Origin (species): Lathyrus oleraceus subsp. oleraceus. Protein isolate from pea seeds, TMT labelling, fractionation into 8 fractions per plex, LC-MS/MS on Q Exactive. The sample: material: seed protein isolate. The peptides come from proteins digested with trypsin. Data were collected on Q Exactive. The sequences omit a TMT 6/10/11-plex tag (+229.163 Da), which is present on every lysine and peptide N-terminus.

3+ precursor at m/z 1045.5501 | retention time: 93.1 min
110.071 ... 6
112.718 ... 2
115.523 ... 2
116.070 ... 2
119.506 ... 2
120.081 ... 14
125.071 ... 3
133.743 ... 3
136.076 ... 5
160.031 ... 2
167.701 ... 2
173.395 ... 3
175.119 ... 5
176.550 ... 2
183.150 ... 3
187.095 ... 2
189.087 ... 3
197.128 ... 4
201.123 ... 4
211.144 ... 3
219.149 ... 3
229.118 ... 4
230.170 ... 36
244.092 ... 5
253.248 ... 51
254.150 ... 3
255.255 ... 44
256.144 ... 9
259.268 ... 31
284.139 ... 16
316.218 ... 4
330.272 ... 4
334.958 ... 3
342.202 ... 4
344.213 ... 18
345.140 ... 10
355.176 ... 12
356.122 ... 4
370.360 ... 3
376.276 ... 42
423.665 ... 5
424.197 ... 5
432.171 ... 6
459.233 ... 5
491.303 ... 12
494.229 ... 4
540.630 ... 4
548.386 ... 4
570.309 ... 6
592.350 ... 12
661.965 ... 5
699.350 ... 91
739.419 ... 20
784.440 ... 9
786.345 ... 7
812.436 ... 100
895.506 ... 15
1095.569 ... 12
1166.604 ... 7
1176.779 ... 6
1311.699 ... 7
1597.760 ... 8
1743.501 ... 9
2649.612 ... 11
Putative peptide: NPEEIPWASTGADIIVESTGVFTDK [near certain, 99%]
PTMs: only the fixed ones | Monoisotopic mass: 3133.6225 Da | Precursor error: +1.9 ppm | Matched intensity: 65% | Bond coverage: 13 of 24 | Observed mass: 3133.628 Da | Residues whose order the peaks leave open: P2-E3, P6-W7, S9-D13, V16-T19, G20-V21
Annotation: {"120.081": "F immonium", "183.150": "IP-CO internal", "189.087": "ST internal", "201.123": "DI-CO internal", "211.144": "IP internal", "229.118": "DI internal", "230.170": "intact tag", "244.092": "GAD internal", "256.144": "PW-CO internal", "284.139": "PW internal", "316.218": "a1", "342.202": "DII internal", "344.213": "b1", "345.140": "TGAD internal", "355.176": "PWA internal", "376.276": "y1", "491.303": "y2", "570.309": "b3", "592.350": "y3", "699.350": "b4", "739.419": "y4", "784.440": "a5", "812.436": "b5", "895.506": "y6", "1095.569": "b7", "1166.604": "b8", "1311.699": "y10", "1597.760": "b13"}